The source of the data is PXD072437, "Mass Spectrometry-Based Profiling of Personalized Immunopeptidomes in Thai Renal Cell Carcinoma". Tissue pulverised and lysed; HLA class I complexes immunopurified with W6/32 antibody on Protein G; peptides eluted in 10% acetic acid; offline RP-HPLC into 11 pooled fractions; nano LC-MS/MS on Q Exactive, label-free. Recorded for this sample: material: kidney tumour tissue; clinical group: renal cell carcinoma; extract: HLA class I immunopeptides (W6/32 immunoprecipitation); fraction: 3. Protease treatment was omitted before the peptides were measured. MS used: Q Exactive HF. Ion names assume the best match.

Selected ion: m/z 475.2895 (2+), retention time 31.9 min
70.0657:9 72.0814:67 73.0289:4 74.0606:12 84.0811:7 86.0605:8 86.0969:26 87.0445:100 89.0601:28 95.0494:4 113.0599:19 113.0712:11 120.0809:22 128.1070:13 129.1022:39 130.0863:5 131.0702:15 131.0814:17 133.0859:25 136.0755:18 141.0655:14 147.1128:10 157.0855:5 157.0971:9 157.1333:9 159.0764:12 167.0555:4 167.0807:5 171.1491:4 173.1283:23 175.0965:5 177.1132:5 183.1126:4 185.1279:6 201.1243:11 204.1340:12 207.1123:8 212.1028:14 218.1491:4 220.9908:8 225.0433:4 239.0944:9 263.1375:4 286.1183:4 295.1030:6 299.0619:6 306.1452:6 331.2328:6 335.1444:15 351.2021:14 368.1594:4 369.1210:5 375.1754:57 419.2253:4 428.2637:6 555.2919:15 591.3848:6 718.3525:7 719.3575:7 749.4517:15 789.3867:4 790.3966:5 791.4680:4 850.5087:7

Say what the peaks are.
y1 +K (147.1128), y2 +A (218.1491), y3 +L (331.2328), y5 +FL (591.3848), y7 +SA (749.4517), y8 +T (850.5087), b2 +VT (201.1243), y1-H2O (129.1022), y1-NH3 (130.0863), b2-H2O (183.1126), a2 (173.1283), int(SAF) (306.1452), int(SAFL) (419.2253), imm V (72.0814), imm T (74.0606), imm K-NH3 (84.0811), imm L/I (86.0969), imm F (120.0809)

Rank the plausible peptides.
VTSAFLLAK
Confidence in the match: secure, 99%

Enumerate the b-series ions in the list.
b2.

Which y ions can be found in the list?
y1, y2, y3, y5, y7 and y8.